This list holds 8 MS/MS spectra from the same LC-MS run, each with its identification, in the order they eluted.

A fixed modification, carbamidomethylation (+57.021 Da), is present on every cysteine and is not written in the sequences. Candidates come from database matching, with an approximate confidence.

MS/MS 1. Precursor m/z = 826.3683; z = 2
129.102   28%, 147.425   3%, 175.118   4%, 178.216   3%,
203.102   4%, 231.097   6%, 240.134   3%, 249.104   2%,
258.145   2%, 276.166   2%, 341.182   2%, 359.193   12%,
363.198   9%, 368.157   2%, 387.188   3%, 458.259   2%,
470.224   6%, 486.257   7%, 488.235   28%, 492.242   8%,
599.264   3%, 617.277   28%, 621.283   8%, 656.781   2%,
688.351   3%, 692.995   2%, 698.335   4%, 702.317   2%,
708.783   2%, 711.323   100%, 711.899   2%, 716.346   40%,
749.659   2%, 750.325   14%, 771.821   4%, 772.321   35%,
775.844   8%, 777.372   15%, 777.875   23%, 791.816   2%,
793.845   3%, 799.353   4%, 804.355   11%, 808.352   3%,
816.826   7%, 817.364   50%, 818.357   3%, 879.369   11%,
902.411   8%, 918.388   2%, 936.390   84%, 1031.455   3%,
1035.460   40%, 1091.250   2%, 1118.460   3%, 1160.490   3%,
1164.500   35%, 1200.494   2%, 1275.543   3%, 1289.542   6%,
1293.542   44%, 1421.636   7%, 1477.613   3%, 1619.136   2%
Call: TEKEEVGEEEESTR (0.99)
Formula: C65H106N18O32
Calculated monoisotopic mass: 1650.7221 Da
Residues the ladder does not order: none
Peak annotations: 175.118 [y1], 203.102 [a2], 231.097 [b2], 240.134 [EK-H2O internal], 258.145 [EK internal], 276.166 [y2], 341.182 [b3-H2O], 359.193 [b3], 363.198 [y3], 387.188 [b7^2], 470.224 [b4-H2O], 486.257 [KEEV internal], 488.235 [b4], 492.242 [y4], 599.264 [b5-H2O], 617.277 [b5], 621.283 [y5], 688.351 [a6], 698.335 [b6-H2O], 702.317 [y12-H2O^2], 711.323 [y12^2], 716.346 [b6], 750.325 [y6], 775.844 [y13^2], 817.364 [precursor-H2O^2], 879.369 [y7], 902.411 [b8], 918.388 [y8-H2O], 936.390 [y8], 1031.455 [b9], 1035.460 [y9], 1160.490 [b10], 1164.500 [y10], 1275.543 [y11-H2O], 1289.542 [b11], 1293.542 [y11], 1421.636 [y12], 1477.613 [b13]

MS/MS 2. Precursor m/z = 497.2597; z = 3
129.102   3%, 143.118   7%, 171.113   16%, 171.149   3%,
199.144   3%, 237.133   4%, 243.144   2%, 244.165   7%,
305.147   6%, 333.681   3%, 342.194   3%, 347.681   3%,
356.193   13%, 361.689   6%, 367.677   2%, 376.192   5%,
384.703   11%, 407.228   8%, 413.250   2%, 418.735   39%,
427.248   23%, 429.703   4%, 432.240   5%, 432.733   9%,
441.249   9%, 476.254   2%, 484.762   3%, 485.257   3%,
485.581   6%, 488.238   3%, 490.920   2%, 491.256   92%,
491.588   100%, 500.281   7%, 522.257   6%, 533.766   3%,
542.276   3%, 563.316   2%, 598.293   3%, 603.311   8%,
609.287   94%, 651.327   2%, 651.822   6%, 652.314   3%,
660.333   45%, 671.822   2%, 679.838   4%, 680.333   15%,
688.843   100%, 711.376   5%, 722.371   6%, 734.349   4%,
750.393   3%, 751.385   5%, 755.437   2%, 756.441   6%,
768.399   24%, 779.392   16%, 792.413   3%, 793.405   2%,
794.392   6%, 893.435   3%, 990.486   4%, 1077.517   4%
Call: LGNKSPNGISDYPK (0.99)
Formula: C65H104N18O22
Calculated monoisotopic mass: 1488.7573 Da
Residues the ladder does not order: P13-K14
Peak annotations: 129.102 [y1-H2O], 143.118 [a2], 171.113 [b2], 243.144 [NK internal], 244.165 [y2], 305.147 [y5^2], 347.681 [b7-NH3^2], 356.193 [b7^2], 361.689 [y6^2], 376.192 [b8-NH3^2], 384.703 [b8^2], 407.228 [y3], 413.250 [b4], 432.240 [b9-H2O^2], 432.733 [b9-NH3^2], 441.249 [b9^2], 484.762 [b10^2], 491.256 [precursor-H2O^3], 491.588 [precursor-NH3^3], 500.281 [b5], 522.257 [y4], 533.766 [b11-NH3^2], 542.276 [b11^2], 603.311 [y11^2], 609.287 [y5], 651.327 [y12-H2O^2], 651.822 [y12-NH3^2], 660.333 [y12^2], 679.838 [y13-H2O^2], 680.333 [y13-NH3^2], 688.843 [y13^2], 711.376 [b7], 722.371 [y6], 750.393 [b8-H2O], 768.399 [b8], 779.392 [y7], 893.435 [y8], 990.486 [y9], 1077.517 [y10]

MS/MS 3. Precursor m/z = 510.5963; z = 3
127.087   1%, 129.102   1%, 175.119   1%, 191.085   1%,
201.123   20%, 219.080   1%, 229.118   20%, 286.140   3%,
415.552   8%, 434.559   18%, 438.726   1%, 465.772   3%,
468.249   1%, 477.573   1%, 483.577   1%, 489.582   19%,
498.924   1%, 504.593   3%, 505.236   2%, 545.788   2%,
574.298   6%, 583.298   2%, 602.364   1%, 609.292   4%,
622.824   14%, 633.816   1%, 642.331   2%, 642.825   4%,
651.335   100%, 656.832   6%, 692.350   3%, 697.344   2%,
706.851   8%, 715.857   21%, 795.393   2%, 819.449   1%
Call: VEGPGCTLNGEKIR (0.99)
Formula: C63H108N20O22S
Calculated monoisotopic mass: 1528.7668 Da
Residues the ladder does not order: T7-N9, G10-I13
Peak annotations: 175.119 [y1], 201.123 [a2], 229.118 [b2], 286.140 [b3], 415.552 [y11^3], 434.559 [y12^3], 465.772 [y8^2], 477.573 [y13^3], 504.593 [precursor-H2O^3], 545.788 [y9^2], 574.298 [y10^2], 602.364 [y5], 622.824 [y11^2], 642.331 [y12-H2O^2], 642.825 [y12-NH3^2], 651.335 [y12^2], 706.851 [y13-H2O^2], 715.857 [y13^2]

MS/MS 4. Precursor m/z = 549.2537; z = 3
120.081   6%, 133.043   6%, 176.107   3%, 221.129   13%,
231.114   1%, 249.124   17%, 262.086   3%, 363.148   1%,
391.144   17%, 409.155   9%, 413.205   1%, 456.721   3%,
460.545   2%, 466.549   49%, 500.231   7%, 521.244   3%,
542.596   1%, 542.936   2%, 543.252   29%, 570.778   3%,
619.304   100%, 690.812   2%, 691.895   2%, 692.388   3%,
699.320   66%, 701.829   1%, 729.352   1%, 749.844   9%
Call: FTCPVEGCGKSFTR (0.90)
Formula: C70H108N20O22S2
Calculated monoisotopic mass: 1644.7388 Da
Residues the ladder does not order: G7-R14
Peak annotations: 120.081 [Imm-F], 133.043 [Imm-C(cam)], 221.129 [a2], 231.114 [b2-H2O], 249.124 [b2], 262.086 [TC internal], 391.144 [b3-H2O], 409.155 [b3], 413.205 [y11^3], 456.721 [y8^2], 466.549 [y12^3], 500.231 [y13^3], 521.244 [y9^2], 543.252 [precursor-H2O^3], 570.778 [y10^2], 619.304 [y11^2], 690.812 [y12-NH3^2], 699.320 [y12^2], 749.844 [y13^2]

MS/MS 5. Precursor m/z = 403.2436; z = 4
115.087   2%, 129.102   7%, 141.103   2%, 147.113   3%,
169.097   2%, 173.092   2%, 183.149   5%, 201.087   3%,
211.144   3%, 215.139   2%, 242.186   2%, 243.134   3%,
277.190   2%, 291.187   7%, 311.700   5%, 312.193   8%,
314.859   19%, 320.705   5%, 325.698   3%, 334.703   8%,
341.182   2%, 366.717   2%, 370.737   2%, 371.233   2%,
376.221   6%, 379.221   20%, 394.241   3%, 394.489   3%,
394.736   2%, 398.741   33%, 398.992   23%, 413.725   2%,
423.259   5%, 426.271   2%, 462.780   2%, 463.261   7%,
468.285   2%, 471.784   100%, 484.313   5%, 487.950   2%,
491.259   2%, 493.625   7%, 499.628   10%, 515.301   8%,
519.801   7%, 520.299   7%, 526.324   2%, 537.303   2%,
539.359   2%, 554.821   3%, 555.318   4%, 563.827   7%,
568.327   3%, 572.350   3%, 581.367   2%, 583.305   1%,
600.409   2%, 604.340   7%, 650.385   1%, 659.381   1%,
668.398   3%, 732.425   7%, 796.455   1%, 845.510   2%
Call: IKIEPSPLKENTLK (0.99)
Formula: C73H128N18O22
Calculated monoisotopic mass: 1608.9451 Da
Residues the ladder does not order: I3-E4, K9-L13
Peak annotations: 129.102 [y1-H2O], 147.113 [y1], 183.149 [PL-CO internal], 211.144 [PL internal], 215.139 [TL internal], 242.186 [b2], 243.134 [IE internal], 291.187 [b5^2], 314.859 [y8^3], 325.698 [b6-H2O^2], 334.703 [b6^2], 366.717 [y6^2], 376.221 [y10^3], 398.741 [precursor-H2O^4], 398.992 [precursor-H2O^4 isotope], 423.259 [y7^2], 426.271 [SPLK internal], 462.780 [y8-H2O^2], 468.285 [KIEP internal], 471.784 [y8^2], 484.313 [b4], 499.628 [y13^3], 515.301 [y9^2], 554.821 [y10-H2O^2], 555.318 [y10-NH3^2], 563.827 [y10^2], 581.367 [b5], 650.385 [b6-H2O], 668.398 [b6], 732.425 [y6], 845.510 [y7]

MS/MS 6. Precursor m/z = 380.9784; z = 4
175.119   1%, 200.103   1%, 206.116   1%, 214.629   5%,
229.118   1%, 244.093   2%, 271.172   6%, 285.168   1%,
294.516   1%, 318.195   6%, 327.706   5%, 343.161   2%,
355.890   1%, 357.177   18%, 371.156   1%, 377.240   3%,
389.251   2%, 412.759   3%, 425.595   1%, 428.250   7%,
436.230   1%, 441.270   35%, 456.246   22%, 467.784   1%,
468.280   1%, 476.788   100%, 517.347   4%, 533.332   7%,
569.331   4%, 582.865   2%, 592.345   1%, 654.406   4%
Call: LDQVIAGAVHKTIR (0.99)
Formula: C67H117N21O19
Calculated monoisotopic mass: 1519.8835 Da
Residues the ladder does not order: L1-D2, T12-I13
Peak annotations: 175.119 [y1], 200.103 [AGA internal], 229.118 [b2], 244.093 [DQ internal], 294.516 [y8^3], 318.195 [y9^3], 327.706 [y5^2], 343.161 [DQV internal], 355.890 [y10^3], 357.177 [b3], 377.240 [y6^2], 389.251 [y3], 412.759 [y7^2], 428.250 [a4], 441.270 [y8^2], 456.246 [b4], 467.784 [y9-H2O^2], 468.280 [y9-NH3^2], 476.788 [y9^2], 517.347 [y4], 533.332 [y10^2], 569.331 [b5], 582.865 [y11^2], 654.406 [y5]

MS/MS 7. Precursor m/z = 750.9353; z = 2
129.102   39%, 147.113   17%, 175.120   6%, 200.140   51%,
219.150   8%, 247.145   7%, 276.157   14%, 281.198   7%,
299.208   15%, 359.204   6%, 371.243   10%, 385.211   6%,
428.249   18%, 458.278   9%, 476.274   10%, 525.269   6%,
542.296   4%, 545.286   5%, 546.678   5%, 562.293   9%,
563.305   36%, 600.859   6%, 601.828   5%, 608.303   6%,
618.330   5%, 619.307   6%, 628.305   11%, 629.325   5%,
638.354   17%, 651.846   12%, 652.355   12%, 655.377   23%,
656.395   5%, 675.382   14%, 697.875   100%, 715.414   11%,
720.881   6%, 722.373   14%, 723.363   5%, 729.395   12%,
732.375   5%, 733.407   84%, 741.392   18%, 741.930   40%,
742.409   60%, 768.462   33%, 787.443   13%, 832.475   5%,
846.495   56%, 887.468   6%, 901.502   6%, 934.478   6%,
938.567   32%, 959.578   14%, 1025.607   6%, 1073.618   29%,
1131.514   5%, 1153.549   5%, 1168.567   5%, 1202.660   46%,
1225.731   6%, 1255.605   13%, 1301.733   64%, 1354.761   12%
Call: AKVENLLGISSLEK (0.99)
Formula: C66H117N17O22
Calculated monoisotopic mass: 1499.8559 Da
Residues the ladder does not order: G8-I9, S11-L12
Peak annotations: 129.102 [y1-H2O], 147.113 [y1], 200.140 [b2], 276.157 [y2], 281.198 [b3-H2O], 299.208 [b3], 428.249 [b4], 476.274 [y4], 525.269 [b5-NH3], 542.296 [b5], 545.286 [y5-H2O], 563.305 [y5], 601.828 [y11^2], 638.354 [b6-NH3], 655.377 [b6], 715.414 [y13^2], 733.407 [y7], 741.930 [precursor-H2O^2], 768.462 [b7], 846.495 [y8], 938.567 [b9], 959.578 [y9], 1025.607 [b10], 1073.618 [y10], 1202.660 [y11], 1225.731 [b12], 1301.733 [y12], 1354.761 [b13]

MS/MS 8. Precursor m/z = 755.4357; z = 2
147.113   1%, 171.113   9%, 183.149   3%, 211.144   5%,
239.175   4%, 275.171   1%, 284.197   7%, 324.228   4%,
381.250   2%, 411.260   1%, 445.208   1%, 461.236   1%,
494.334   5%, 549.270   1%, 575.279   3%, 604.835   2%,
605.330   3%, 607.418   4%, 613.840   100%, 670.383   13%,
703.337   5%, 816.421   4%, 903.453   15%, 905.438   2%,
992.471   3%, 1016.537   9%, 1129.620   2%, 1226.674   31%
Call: VAIPLLSIQNGEQK (0.99)
Formula: C67H116N18O21
Calculated monoisotopic mass: 1508.8562 Da
Residues the ladder does not order: V1-A2, G11-E12
Peak annotations: 147.113 [y1], 171.113 [b2], 183.149 [IP-CO internal], 211.144 [IP internal], 275.171 [y2], 284.197 [b3], 324.228 [IPL internal], 381.250 [b4], 411.260 [PLLS internal], 461.236 [y4], 494.334 [b5], 575.279 [y5], 604.835 [y11-H2O^2], 605.330 [y11-NH3^2], 607.418 [b6], 613.840 [y11^2], 670.383 [y12^2], 703.337 [y6], 816.421 [y7], 903.453 [y8], 1016.537 [y9], 1129.620 [y10], 1226.674 [y11]

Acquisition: Experimental condition: run type: standard. Method used for fragmentation: HCD. The peptides are synthetic standards.